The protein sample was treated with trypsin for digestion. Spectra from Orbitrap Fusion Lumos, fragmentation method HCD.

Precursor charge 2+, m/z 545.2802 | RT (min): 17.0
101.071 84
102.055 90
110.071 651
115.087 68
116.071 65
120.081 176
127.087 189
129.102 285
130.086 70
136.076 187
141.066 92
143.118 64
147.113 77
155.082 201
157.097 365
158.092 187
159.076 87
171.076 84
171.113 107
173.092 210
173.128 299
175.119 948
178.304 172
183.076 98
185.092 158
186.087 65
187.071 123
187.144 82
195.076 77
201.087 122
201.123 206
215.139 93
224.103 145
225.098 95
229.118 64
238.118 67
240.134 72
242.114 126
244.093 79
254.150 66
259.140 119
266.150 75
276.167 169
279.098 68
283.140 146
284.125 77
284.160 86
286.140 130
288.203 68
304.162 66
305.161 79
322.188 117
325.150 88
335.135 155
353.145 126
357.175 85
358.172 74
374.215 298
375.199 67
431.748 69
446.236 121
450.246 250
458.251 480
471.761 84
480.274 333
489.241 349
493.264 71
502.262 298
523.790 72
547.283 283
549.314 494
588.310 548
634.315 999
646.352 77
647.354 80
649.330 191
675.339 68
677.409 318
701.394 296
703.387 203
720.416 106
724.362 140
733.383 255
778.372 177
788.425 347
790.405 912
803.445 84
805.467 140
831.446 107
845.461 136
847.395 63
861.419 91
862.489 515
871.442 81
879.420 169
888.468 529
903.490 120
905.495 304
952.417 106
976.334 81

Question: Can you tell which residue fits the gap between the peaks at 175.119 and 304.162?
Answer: The gap is 129.043, which matches glutamate (E), residue mass 129.043.

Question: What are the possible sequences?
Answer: ADLGVSTAAER
Conf.: 99%

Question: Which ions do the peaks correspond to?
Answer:
ion	m/z
imm. E	102.055
y1-17	158.092
a2	159.076
y1	175.119
b2	187.071
int. DLG	286.140
y2	304.162
b4	357.175
y3-17	358.172
y3	375.199
y4	446.236
y5	547.283
y6	634.315
y7	733.383
y8	790.405
y9	903.490

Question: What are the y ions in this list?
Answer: y1, y2, y3, y4, y5, y6, y7, y8 and y9.

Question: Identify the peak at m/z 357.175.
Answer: At m/z 357.175 the ion is b4, which denotes the first 4 residues (ADLG), charge 1+.